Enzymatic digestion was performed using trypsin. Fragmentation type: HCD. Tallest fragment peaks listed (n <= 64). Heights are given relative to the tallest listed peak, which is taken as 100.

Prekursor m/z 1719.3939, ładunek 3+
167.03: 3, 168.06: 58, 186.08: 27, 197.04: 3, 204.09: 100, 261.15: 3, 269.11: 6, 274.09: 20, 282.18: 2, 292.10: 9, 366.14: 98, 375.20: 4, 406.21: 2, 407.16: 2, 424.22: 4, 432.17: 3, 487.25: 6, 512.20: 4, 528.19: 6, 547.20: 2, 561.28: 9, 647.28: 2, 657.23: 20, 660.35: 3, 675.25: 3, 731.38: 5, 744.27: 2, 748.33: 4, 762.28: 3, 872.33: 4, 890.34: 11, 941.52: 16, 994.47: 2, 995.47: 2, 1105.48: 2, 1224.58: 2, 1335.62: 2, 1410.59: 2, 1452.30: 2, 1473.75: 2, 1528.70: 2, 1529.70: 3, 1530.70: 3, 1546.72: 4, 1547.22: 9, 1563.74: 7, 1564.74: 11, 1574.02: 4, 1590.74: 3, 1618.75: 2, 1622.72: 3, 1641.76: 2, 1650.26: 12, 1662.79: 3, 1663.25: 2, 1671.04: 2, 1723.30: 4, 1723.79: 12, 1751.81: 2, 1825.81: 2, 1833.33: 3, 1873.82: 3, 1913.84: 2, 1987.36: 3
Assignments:
y3+ +GGK	261.15
y4+ +N	375.20
y5+ +W	561.28
y6+ +V	660.35
y7+ +A	731.38
y9+ +PI	941.52
y14+	1473.75
b2+ +MH	269.11
b3+ +Y	432.17
b4+ +D	547.20
b5+ +Q	675.25
b6+ +S	762.28
b7+ +Q	890.34
b11+	1410.59
b6-H2O+	744.27
b7-H2O+	872.33
oxonium HexNAc-2H2O	168.06
oxonium HexNAc-H2O	186.08
oxonium HexNAc	204.09
oxonium NeuAc-H2O	274.09
oxonium NeuAc	292.10
oxonium HexHexNAc	366.14
oxonium HexHexNAcFuc	512.20
oxonium Hex2HexNAc	528.19
oxonium HexHexNAcNeuAc	657.23
Y1++	1650.26
Y2++	1751.81
Y4++	1913.84
internal PIA	282.18
Assignment: MHYDQSQPPYYN[Glycan:HexNAc4Hex5Fuc1NeuAc1]VTAM[Oxidation]NVPIAVWNGGK
Estimated probability: 90%
Formula: C218H331N41O98S2
Calculated mass: 5155.1619 Da
Precursor error: -0.4 ppm
Cleavages seen: 14 of 26
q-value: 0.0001
Order not shown by the fragments: M1-H2, P8-Y11, N12-V13, T14-V18, P19-I20, G25-K27